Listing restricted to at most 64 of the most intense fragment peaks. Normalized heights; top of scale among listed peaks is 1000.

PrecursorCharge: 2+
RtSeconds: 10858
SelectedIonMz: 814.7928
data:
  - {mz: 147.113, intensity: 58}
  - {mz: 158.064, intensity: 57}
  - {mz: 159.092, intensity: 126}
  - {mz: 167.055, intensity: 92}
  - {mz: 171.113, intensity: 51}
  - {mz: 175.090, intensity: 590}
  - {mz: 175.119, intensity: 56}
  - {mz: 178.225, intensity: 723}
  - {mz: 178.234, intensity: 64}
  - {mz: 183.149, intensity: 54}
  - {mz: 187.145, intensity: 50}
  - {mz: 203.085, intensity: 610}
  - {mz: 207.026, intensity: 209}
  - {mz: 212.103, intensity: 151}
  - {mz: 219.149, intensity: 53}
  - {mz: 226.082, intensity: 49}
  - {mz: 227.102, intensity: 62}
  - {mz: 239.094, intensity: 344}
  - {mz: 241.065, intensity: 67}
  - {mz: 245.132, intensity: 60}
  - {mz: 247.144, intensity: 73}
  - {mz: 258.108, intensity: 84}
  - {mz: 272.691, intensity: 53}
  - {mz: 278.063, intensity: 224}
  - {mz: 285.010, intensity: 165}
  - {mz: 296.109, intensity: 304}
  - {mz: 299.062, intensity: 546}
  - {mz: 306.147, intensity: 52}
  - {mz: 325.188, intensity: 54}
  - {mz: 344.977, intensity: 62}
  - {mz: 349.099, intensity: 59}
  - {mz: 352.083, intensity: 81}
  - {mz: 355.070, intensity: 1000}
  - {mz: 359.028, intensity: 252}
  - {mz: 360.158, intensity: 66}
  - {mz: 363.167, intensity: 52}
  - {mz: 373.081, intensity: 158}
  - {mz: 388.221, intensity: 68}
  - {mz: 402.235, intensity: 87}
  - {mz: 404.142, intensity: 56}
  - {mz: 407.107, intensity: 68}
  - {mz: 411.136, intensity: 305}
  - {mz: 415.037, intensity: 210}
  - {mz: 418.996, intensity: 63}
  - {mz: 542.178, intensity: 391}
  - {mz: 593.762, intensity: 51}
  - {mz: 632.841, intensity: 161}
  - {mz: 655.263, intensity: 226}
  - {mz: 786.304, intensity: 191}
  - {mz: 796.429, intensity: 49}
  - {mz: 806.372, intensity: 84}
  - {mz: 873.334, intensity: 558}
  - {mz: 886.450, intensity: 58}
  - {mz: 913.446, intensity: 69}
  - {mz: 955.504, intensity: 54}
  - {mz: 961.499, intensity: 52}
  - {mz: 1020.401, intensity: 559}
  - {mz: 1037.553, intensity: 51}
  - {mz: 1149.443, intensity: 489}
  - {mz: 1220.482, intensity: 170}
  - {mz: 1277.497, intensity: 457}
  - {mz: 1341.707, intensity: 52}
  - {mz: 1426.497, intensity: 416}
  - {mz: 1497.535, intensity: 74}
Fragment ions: y1 +K at 147.113 | y2 +C(mmts) at 296.109 | y3 +D at 411.136 | y4 +M at 542.178 | y5 +L at 655.263 | y6 +M at 786.304 | y7 +S at 873.334 | y8 +F at 1020.401 | y9 +E at 1149.443 | y10 +A at 1220.482 | y11 +G at 1277.497 | y12 +C(mmts) at 1426.497 | y13 +A at 1497.535 | b2 +MA at 203.085 | b3 +C(mmts) at 352.083 | a2 at 175.090 | internal C(mmts)G at 207.026 | internal ML at 245.132 | internal GAE at 258.108 | internal AC(mmts)G at 278.063 | internal AC(mmts)GA at 349.099 | internal LMD at 360.158 | internal C(mmts)GAE at 407.107
Proposed peptide: MAC(mmts)GAEFSMLMDC(mmts)K [99%]
Modified residues: methylthio (MMTS) blocking on C3 and methylthio (MMTS) blocking on C13
Chemical formula: C64H105N15O20S7
Precursor mass error: +0.3 ppm
Source protein: Protein RCC2 (Rcc2, Q8BK67)
Observed mass: 1627.571 Da

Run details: Sample species: Mus musculus. For digestion, trypsin was used. Fragmented by HCD.